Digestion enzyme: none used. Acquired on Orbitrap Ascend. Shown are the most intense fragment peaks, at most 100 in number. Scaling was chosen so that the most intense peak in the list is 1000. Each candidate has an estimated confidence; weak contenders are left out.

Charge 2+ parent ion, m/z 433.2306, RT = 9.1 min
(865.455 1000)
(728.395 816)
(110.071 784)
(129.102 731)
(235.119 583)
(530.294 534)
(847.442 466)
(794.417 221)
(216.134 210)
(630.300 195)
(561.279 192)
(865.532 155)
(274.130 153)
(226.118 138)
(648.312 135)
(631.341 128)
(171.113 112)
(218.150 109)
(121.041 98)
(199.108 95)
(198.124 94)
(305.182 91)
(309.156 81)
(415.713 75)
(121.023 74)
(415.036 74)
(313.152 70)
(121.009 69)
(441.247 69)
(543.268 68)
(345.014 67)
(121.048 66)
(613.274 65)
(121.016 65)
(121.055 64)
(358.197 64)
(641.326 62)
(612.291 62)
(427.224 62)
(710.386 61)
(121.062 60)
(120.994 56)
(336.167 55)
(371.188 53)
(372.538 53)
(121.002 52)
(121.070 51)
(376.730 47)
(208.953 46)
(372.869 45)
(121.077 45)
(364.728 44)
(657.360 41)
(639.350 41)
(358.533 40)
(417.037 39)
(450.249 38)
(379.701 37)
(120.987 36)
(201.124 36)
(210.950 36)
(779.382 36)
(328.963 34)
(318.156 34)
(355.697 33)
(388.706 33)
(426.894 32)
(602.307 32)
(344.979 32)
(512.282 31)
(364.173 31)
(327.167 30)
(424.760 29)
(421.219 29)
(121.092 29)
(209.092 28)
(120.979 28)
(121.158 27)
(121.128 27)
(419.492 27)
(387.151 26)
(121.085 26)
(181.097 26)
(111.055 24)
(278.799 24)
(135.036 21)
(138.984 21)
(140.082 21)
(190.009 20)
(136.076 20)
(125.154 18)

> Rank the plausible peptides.
HPTPQSKA (99%)

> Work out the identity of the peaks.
[(110.071, "imm(H)"), (201.124, "y2-NH3"), (218.150, "y2"), (235.119, "b2"), (305.182, "y3"), (309.156, "internal TPQ-H2O"), (313.152, "internal PQS"), (318.156, "b3-H2O"), (327.167, "internal TPQ"), (336.167, "b3"), (355.697, "y7-H2O^2"), (379.701, "b7-H2O^2"), (388.706, "b7^2"), (441.247, "internal PQSK"), (512.282, "y5-H2O"), (530.294, "y5"), (543.268, "b5-H2O"), (561.279, "b5"), (630.300, "b6-H2O"), (631.341, "y6"), (639.350, "internal PTPQSK"), (648.312, "b6"), (710.386, "y7-H2O"), (728.395, "y7"), (865.455, "prec")]

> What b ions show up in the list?
b2, b3, b5, b6 and b7.

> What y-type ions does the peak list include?
y2, y3, y5, y6 and y7.